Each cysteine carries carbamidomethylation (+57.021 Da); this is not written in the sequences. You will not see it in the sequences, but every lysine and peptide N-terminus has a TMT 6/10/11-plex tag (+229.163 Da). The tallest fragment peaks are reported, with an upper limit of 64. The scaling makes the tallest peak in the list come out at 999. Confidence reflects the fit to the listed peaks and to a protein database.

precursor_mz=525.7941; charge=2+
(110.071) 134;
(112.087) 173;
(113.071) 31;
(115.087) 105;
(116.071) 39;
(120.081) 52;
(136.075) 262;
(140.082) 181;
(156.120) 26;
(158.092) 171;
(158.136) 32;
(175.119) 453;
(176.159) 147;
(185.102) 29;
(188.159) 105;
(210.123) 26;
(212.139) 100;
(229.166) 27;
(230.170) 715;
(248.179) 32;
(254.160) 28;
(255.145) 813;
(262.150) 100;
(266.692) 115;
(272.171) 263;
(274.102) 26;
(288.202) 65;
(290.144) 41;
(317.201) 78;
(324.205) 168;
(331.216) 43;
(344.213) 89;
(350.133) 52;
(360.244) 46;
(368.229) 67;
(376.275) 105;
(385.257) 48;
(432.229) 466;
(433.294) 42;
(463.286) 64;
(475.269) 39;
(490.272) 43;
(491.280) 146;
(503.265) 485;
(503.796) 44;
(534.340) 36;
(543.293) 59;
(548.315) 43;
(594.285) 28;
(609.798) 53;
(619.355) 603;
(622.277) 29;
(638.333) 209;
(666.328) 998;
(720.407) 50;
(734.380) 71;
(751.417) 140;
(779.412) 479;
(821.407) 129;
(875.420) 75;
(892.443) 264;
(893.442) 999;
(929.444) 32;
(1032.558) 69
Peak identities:
b_4	666.328
y_2-17	255.145
intact tag	230.170
y_5	619.355
b_3	503.265
b_5	779.412
b_2	432.229
y_1	175.119
y_2	272.171
imm. Y	136.075
a_4	638.333
imm. R-17	112.087
y_1-17	158.092
a_5	751.417
b_1	317.201
y_6	734.380
y_3-17	368.229
int(DAY)	350.133
y_3	385.257
y_4	548.315
a_3	475.269
y_2-18	254.160
Candidates: {"SDAYLPR": "near certain, 99%"}
Molecular formula: C44[13C]4H76N11[15N]O14
Mass error: +2.7 ppm
Cleavages seen: 6 of 6
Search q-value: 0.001
Source protein: Uncharacterized protein (NEMVEDRAFT_v1g238216, A7RH34)
Taxon: Nematostella vectensis
Observed mass: 1049.574 Da

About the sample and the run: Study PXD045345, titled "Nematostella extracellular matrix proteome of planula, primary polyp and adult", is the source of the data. The sample material stems from Nematostella vectensis. Recorded for this sample: material: decellularized mesoglea (extracellular matrix). The proteins had been digested by trypsin. Data were collected on Q Exactive.